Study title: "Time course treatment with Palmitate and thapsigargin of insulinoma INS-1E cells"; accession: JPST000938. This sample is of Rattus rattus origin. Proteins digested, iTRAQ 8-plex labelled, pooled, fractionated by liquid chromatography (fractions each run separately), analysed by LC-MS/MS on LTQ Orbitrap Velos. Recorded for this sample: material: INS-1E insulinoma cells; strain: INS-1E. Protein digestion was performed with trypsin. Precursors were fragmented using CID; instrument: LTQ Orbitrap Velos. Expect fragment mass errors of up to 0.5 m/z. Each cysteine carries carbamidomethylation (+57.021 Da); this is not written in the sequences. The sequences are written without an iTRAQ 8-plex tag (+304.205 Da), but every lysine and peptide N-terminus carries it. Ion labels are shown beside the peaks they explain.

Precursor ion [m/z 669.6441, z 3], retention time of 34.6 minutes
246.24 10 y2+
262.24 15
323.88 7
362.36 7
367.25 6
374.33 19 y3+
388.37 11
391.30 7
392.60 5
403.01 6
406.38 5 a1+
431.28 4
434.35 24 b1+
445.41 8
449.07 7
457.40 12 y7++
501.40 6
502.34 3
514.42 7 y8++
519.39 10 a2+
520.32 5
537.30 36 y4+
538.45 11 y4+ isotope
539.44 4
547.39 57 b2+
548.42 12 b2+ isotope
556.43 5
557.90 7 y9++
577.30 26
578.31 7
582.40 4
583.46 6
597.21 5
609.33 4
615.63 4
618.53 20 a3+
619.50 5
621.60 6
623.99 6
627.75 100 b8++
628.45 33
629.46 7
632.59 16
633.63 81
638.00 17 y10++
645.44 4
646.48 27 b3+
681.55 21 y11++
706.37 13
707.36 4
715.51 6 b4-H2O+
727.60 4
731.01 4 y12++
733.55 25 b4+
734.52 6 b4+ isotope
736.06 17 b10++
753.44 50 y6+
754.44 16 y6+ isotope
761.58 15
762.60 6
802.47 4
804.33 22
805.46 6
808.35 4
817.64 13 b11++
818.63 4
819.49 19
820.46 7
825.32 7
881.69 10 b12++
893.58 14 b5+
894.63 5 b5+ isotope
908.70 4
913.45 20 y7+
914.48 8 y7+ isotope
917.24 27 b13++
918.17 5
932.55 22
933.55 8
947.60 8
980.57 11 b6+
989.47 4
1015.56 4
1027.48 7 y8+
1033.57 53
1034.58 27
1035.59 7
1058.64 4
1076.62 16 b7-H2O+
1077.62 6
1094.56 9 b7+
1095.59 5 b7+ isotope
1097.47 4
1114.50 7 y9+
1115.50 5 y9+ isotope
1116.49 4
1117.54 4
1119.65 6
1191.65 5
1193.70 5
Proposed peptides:
#1 ELVSCSNCTDYQAR (0.99)
Modified residues: only the fixed ones | Precursor mass error: -1.8 ppm | Share of listed intensity explained: 52% | Bond coverage: 12 of 13 | Protein: Serine--tRNA ligase, cytoplasmic (Sars1, Q6P799) | Measured neutral mass: 2005.910 Da | Residues whose order the peaks leave open: T9-D10